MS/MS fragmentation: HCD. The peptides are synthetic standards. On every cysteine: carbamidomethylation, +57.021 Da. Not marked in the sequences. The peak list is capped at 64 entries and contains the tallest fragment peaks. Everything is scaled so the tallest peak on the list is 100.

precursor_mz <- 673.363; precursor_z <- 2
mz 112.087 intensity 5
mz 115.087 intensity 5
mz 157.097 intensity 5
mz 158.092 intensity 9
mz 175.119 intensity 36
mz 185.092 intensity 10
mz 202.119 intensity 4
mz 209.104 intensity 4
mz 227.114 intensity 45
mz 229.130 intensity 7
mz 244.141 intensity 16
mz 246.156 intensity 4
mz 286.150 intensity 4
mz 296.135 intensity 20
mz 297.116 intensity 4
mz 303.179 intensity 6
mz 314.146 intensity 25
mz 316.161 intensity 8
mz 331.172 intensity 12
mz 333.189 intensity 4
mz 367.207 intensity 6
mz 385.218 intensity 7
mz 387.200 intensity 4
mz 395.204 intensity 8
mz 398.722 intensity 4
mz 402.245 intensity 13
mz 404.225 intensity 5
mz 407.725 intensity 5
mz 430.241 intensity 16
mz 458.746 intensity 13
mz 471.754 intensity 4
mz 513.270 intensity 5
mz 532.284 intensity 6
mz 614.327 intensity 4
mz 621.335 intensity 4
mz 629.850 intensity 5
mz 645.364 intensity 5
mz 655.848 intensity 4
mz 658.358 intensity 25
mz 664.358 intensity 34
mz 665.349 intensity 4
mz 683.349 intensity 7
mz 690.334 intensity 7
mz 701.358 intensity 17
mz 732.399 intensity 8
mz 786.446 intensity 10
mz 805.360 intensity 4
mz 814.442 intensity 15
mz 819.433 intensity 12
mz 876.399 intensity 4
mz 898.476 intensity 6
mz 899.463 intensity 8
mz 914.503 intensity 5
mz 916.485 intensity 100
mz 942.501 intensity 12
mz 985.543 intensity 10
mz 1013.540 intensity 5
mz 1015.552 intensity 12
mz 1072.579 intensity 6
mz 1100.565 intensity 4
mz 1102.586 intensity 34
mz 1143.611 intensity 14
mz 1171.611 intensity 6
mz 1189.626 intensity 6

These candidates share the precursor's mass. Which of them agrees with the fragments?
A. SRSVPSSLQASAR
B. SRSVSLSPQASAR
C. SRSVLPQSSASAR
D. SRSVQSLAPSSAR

Option: A; peptide: SRSVPSSLQASAR. Count the b and y ions that match: 25 for A, 20 for B, 17 for C and 14 for D.

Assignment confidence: 99%
Explained peaks: y1 (175.119); y2 (246.156); y3 (333.189); y4 (404.225); y5 (532.284); y6 (645.364); y7 (732.399); y8 (819.433); y9 (916.485); y9(2+) (458.746); y10 (1015.552); y11 (1102.586); y12(2+) (629.850); b2 (244.141); b3 (331.172); b4 (430.241); b6 (614.327); b7 (701.358); b8 (814.442); b8(2+) (407.725); b9 (942.501); b9(2+) (471.754); b10 (1013.540); b11 (1100.565); b12 (1171.611); y1-NH3 (158.092); y2-NH3 (229.130); y3-NH3 (316.161); y4-NH3 (387.200); y9-H2O (898.476); y9-NH3 (899.463); y12-NH3(2+) (621.335); b2-NH3 (227.114); b3-NH3 (314.146); b7-H2O (683.349); b8-H2O(2+) (398.722); a3 (303.179); a4 (402.245); a8 (786.446); a9 (914.503); a10 (985.543); a11 (1072.579); a12 (1143.611); precursor-H2O(2+) (664.358); int. PS-CO (157.097); int. PS (185.092); int. PSSLQ (513.270); R-NH3 immonium (112.087)